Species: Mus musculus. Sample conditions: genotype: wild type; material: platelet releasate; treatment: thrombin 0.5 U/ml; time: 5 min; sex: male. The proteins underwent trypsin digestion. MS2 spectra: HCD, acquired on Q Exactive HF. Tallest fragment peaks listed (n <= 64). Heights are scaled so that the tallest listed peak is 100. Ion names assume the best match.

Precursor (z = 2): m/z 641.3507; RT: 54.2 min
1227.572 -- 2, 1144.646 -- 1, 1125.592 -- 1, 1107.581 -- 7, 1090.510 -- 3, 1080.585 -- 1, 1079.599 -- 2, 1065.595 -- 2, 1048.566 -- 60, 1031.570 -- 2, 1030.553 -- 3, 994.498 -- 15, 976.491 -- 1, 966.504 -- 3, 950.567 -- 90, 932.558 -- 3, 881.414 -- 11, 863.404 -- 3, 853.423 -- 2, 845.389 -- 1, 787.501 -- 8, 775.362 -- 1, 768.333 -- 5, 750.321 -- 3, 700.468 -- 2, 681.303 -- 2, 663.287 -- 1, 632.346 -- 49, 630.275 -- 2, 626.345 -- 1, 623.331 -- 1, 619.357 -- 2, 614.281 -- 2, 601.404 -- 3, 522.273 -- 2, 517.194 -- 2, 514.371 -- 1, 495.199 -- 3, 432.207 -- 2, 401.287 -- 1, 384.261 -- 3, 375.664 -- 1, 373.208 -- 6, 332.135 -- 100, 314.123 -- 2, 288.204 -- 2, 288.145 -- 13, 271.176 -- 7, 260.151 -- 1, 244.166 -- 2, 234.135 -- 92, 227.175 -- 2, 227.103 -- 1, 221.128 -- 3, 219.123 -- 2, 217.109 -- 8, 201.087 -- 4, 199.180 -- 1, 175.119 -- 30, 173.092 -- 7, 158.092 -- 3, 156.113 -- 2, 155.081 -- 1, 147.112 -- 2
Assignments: 158.092 y1-NH3, 175.119 y1, 199.180 int. LL-CO, 217.109 b2-H2O, 227.175 int. LL, 271.176 y2-NH3, 288.204 y2, 314.123 b3-H2O, 332.135 b3, 375.664 b7-H2O 2+, 384.261 y3-NH3, 401.287 y3, 432.207 b8-H2O 2+, 495.199 b4, 514.371 y4, 601.404 y5, 632.346 parent-H2O 2+, 663.287 b6-H2O, 681.303 b6, 700.468 y6, 750.321 b7-H2O, 768.333 b7, 787.501 y7, 853.423 a8, 863.404 b8-H2O, 881.414 b8, 932.558 y8-H2O, 950.567 y8, 966.504 a9, 976.491 b9-H2O, 994.498 b9, 1030.553 y9-NH3, 1107.581 b10, 1144.646 y10
Hits:
#1 HPD[-18.0106]YSVSLLLR | toss-up